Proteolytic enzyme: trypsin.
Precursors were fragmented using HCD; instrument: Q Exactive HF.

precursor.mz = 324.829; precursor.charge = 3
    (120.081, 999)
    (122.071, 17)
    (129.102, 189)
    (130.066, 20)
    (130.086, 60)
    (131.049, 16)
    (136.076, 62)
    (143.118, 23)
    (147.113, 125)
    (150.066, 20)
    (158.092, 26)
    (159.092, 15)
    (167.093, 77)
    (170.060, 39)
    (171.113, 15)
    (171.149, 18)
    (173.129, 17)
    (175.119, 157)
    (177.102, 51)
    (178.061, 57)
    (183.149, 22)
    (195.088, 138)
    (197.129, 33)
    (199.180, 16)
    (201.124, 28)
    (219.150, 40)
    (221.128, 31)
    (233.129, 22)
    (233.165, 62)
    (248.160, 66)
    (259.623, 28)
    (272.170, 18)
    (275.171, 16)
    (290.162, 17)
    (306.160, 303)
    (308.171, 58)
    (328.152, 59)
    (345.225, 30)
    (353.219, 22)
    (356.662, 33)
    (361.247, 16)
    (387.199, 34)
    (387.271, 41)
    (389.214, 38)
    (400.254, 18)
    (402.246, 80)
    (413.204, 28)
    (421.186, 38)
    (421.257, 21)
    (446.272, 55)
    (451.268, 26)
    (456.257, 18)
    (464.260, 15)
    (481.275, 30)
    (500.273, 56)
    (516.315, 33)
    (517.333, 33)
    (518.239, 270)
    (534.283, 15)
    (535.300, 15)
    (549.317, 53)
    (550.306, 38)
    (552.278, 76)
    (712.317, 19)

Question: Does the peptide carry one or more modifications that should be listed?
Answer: Modifications to report: none.

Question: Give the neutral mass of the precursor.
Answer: The value is 971.465 Da, the product of (m/z − 1.00728) and 3.

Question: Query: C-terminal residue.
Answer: Arginine, i.e. R.

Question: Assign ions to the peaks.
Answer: y1 +R = 175.119 | y2 +M = 306.160 | y3 +D = 421.186 | y4 +P = 518.239 | y4²⁺ = 259.623 | y5²⁺ +H = 328.152 | y6 +G = 712.317 | y6²⁺ = 356.662 | y7²⁺ +L = 413.204 | y1-NH3 = 158.092 | b5-H2O = 534.283 | a2 = 233.165 | internal LG-CO = 143.118 | internal GH-CO = 167.093 | internal LG = 171.113 | internal GH = 195.088 | internal LGH = 308.171 | F immonium = 120.081

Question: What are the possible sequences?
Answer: {"FLGHPDMR": "99%"}